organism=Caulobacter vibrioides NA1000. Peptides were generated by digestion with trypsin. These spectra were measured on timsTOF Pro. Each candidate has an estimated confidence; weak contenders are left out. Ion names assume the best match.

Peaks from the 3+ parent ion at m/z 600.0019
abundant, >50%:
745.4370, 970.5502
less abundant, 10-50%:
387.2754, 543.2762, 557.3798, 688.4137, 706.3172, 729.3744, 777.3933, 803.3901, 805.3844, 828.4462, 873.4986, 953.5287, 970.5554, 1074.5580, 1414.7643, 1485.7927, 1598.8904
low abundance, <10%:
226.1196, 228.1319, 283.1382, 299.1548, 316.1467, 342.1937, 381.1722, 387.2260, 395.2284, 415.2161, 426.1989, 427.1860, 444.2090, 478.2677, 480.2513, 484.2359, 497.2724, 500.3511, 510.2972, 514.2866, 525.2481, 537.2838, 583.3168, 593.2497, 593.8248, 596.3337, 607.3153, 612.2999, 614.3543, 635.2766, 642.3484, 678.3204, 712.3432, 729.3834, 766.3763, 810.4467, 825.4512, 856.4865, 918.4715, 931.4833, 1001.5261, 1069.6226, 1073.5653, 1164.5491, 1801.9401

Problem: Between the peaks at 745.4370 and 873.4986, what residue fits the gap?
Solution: Observed difference: 128.0616. Matching residue: glutamine (Q). Residue mass: 128.0586.

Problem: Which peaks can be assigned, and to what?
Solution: y3 +IVR = 387.2754; y4 +L = 500.3511; y5 +G = 557.3798; y6 +M = 688.4137; y7 +G = 745.4370; y8 +Q = 873.4986; y9 +P = 970.5502; y10 +V = 1069.6226; b6 = 614.3543; b7 +D = 729.3744; b8 +V = 828.4462; y8-17 = 856.4865; y9-17 = 953.5287; b5-17 = 484.2359; b6-18 = 596.3337; b7-17 = 712.3432; b8-18 = 810.4467; internal-PQ = 226.1196; internal-VQ = 228.1319; internal-PQG = 283.1382; internal-SLDV = 415.2161; internal-QSLD = 444.2090

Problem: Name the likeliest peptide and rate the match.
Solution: SVVQSLDVPQGMGLIVR (confidence 0.99)

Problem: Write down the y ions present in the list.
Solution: y3, y4, y5, y6, y7, y8, y9 and y10.

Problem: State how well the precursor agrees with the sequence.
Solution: The calculated m/z comes out at 600.0012, for an error of +1.1 ppm.

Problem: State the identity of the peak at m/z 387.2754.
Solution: The ion observed at m/z 387.2754 is y3. It represents the last 3 residues (IVR), charge 1+.